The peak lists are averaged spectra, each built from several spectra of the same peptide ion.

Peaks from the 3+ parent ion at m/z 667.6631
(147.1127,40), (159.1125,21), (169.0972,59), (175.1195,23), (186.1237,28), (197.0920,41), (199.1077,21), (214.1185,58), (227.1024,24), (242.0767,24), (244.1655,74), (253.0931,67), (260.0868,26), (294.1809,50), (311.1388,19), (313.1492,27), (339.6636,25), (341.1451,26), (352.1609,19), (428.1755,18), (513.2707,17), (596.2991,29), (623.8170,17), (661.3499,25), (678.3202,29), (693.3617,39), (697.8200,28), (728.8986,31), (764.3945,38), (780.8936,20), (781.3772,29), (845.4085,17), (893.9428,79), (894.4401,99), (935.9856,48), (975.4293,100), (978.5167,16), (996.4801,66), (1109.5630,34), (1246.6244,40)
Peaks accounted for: y1 +K (147.1127) | y2 +F (294.1809) | y6 (693.3617) | y7 +A (764.3945) | y9 +TM (996.4801) | y10 +L (1109.5630) | y11 +H (1246.6244) | y11^2 (623.8170) | y16^2 (894.4401) | b2 +VN (214.1185) | b2-NH3 (197.0920) | a2 (186.1237) | internal NPE (341.1451)
Best match: VNPEN[+0.9840]SIHLTMAGNEVFK
Probability: 0.90
Runners-up: VN[+0.9840]PENSIHLTMAGNEVFK, 0.10
Intensity explained: 39%
Bond coverage: 8 of 17
From protein: Beta-ketoacyl-[acyl-carrier-protein] synthase III (fabH, P0A6R0)
Species: Escherichia coli
Order not fixed by the main ion series: V1-N2, P3-I7, T10-M11, G13-V16

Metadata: Species: Escherichia coli. Method used for fragmentation: HCD.